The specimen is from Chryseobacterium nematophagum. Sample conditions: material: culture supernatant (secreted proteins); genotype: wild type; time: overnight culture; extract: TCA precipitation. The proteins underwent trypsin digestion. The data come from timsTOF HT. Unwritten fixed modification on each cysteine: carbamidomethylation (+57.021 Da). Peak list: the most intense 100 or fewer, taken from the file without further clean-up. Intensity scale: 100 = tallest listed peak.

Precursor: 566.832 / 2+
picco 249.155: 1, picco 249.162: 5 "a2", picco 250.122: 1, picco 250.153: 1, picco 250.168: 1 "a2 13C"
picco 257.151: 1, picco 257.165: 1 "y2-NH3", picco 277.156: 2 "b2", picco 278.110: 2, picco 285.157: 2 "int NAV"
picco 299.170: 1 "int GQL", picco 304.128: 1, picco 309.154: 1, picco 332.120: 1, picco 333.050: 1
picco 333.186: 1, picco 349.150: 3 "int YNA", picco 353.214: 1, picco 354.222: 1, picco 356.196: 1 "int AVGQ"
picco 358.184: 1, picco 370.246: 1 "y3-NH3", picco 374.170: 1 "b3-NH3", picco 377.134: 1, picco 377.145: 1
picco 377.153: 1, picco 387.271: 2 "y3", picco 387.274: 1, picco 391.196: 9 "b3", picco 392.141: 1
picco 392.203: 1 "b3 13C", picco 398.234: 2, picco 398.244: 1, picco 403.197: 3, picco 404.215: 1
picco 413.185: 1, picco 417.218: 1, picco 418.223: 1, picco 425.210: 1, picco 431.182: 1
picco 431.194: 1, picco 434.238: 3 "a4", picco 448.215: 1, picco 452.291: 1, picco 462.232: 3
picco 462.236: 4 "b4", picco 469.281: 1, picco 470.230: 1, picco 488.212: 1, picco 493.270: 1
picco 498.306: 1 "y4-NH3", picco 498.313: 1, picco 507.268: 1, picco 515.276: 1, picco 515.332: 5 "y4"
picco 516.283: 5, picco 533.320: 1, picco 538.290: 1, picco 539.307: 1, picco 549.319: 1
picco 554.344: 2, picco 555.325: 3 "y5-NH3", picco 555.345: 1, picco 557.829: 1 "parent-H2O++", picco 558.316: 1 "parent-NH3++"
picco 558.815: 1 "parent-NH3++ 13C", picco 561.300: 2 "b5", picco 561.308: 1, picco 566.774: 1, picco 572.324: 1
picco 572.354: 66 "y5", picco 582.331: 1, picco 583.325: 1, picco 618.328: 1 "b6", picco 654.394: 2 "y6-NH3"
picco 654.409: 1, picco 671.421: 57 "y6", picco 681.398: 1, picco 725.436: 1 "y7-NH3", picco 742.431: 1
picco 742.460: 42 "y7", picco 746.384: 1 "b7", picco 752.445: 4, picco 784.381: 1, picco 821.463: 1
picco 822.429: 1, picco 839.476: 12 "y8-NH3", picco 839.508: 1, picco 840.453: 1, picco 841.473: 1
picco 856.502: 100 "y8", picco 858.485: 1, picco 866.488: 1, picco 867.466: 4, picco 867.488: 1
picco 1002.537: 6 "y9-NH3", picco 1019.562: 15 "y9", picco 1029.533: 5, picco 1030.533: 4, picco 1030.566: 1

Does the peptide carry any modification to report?
No modifications to list.

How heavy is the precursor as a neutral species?
1131.649 Da, from (m/z − 1.00728) × 2.

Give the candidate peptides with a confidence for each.
LYNAVGQLVR
Certainty: 99%

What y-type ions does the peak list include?
y3, y4, y5, y6, y7, y8 and y9.

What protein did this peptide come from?
T9SS C-terminal target domain-containing protein (D1632_15930, A0A3M7L8W7), residues 921 to 930.